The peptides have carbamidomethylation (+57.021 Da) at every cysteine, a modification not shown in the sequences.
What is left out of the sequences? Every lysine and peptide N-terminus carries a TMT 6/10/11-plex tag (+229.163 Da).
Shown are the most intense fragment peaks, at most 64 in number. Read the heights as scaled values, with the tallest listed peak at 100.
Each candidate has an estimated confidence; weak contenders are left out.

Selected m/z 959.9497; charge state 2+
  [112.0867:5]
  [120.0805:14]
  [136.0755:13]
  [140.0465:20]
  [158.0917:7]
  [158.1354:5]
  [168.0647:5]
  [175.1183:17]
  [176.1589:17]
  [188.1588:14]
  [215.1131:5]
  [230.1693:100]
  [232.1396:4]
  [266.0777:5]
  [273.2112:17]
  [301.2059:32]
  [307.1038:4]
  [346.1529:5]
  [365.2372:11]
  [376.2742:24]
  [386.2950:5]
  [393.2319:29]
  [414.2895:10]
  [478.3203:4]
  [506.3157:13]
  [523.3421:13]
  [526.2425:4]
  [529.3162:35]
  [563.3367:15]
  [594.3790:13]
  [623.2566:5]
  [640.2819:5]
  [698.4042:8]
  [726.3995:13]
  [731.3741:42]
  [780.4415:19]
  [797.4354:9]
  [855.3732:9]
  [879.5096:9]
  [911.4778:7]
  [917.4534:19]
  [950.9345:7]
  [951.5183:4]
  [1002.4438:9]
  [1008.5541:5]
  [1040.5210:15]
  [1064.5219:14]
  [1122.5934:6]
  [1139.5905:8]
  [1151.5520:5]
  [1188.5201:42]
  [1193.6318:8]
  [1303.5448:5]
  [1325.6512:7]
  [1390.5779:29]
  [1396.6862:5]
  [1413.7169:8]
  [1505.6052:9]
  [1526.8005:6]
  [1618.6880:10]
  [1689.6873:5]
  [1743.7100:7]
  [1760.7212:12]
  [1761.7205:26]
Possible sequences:
- ALDSDWFSQNYMGR [99%]
Modified residues: only the fixed ones | Elemental formula: C82[13C]4H124N21[15N]O26S | Calculated mass: 1917.8882 Da | Precursor mass error: -1.8 ppm | Share of listed intensity explained: 56%
Labelled peaks:
  [112.0867:5] R-NH3 immonium
  [120.0805:14] F immonium
  [136.0755:13] Y immonium
  [140.0465:20] unassigned
  [158.0917:7] y1-NH3
  [158.1354:5] unassigned
  [168.0647:5] unassigned
  [175.1183:17] y1
  [176.1589:17] unassigned
  [188.1588:14] unassigned
  [215.1131:5] y2-NH3
  [230.1693:100] intact tag
  [232.1396:4] y2
  [266.0777:5] unassigned
  [273.2112:17] a1
  [301.2059:32] b1
  [307.1038:4] unassigned
  [346.1529:5] y3-NH3
  [365.2372:11] unassigned
  [376.2742:24] unassigned
  [386.2950:5] a2
  [393.2319:29] unassigned
  [414.2895:10] b2
  [478.3203:4] unassigned
  [506.3157:13] unassigned
  [523.3421:13] unassigned
  [526.2425:4] y4
  [529.3162:35] b3
  [563.3367:15] unassigned
  [594.3790:13] unassigned
  [623.2566:5] y5-NH3
  [640.2819:5] y5
  [698.4042:8] unassigned
  [726.3995:13] unassigned
  [731.3741:42] b5
  [780.4415:19] unassigned
  [797.4354:9] unassigned
  [855.3732:9] y7
  [879.5096:9] unassigned
  [911.4778:7] unassigned
  [917.4534:19] b6
  [950.9345:7] parent-H2O++
  [951.5183:4] unassigned
  [1002.4438:9] y8
  [1008.5541:5] unassigned
  [1040.5210:15] unassigned
  [1064.5219:14] b7
  [1122.5934:6] unassigned
  [1139.5905:8] unassigned
  [1151.5520:5] b8
  [1188.5201:42] y9
  [1193.6318:8] unassigned
  [1303.5448:5] y10
  [1325.6512:7] unassigned
  [1390.5779:29] y11
  [1396.6862:5] unassigned
  [1413.7169:8] unassigned
  [1505.6052:9] y12
  [1526.8005:6] unassigned
  [1618.6880:10] y13
  [1689.6873:5] unassigned
  [1743.7100:7] unassigned
  [1760.7212:12] unassigned
  [1761.7205:26] unassigned

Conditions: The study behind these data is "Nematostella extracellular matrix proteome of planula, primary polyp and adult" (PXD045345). Organism of origin: Nematostella vectensis. Sample details: material: decellularized mesoglea (extracellular matrix). Digested with trypsin. The peptides were measured on Q Exactive.